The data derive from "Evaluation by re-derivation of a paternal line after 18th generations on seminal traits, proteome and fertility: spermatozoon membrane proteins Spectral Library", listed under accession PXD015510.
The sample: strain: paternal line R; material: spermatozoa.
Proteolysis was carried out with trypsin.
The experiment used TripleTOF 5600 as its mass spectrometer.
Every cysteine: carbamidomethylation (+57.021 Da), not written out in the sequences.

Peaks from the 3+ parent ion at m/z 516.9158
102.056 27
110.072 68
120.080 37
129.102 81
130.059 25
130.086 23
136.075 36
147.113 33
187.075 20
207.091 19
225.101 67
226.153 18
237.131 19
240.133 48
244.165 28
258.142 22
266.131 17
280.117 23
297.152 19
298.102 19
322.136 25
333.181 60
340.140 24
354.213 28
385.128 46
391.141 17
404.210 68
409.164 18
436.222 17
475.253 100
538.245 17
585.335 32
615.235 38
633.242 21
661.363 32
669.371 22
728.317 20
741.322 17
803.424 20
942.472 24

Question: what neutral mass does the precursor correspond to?
Neutral mass: 1547.726 Da; formula: (m/z − 1.00728) × 3.

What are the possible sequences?
SHCFTLAM(ox)VNQPK, probability 0.99

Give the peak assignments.
110.072 -> Imm-H; 120.080 -> Imm-F; 129.102 -> y1-H2O; 130.086 -> y1-NH3; 147.113 -> y1; 225.101 -> b2; 226.153 -> y2-H2O; 244.165 -> y2; 354.213 -> y3-H2O; 385.128 -> b3; 585.335 -> y5; 615.235 -> b5-H2O; 633.242 -> b5; 728.317 -> b6-H2O

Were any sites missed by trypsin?
None.

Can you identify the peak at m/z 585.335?
The signal at m/z 585.335 is annotated y5: the last 5 residues (VNQPK), charge 1+.